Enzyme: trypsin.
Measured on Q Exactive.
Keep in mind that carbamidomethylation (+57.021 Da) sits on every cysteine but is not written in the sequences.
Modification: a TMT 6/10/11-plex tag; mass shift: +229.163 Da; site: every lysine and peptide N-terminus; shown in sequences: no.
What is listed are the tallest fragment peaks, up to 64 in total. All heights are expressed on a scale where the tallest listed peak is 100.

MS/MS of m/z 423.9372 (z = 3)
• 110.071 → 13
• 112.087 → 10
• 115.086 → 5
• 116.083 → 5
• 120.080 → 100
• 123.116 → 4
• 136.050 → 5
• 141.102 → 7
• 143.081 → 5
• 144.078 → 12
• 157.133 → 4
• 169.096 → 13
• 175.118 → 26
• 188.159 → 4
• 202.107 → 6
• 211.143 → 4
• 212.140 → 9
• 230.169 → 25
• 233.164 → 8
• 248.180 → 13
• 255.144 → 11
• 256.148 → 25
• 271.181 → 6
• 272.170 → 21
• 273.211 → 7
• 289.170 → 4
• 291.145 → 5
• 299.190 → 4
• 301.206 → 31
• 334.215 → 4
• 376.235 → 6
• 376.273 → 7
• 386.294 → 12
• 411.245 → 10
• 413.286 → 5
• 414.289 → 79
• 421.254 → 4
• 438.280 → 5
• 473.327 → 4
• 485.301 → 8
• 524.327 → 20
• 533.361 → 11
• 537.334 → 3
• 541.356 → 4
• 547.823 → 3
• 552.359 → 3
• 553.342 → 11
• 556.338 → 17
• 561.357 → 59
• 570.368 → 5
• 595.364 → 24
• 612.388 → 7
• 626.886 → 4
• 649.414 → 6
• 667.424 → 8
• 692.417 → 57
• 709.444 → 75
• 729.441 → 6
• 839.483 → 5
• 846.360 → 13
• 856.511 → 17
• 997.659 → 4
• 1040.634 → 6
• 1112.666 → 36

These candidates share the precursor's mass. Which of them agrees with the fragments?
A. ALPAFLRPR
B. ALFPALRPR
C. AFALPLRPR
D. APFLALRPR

Answer: B
Totals of matched b and y ions: 9 for A, 12 for B, 7 for C and 8 for D.

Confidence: 99%
Ions assigned:
- Imm-R-NH3, 112.09
- Imm-F, 120.08
- internal PA-CO, 141.10
- internal PA, 169.10
- y1, 175.12
- tag ion, 230.17
- y2-NH3, 255.14
- y4^2, 271.18
- y2, 272.17
- a1, 273.21
- b1, 301.21
- a2, 386.29
- y3-NH3, 411.25
- b2, 414.29
- internal PALR, 438.28
- y8^2, 485.30
- y4-NH3, 524.33
- a3, 533.36
- y4, 541.36
- b3, 561.36
- y5-NH3, 595.36
- y5, 612.39
- y6-NH3, 692.42
- y6, 709.44
- b5, 729.44
- y7-NH3, 839.48
- y7, 856.51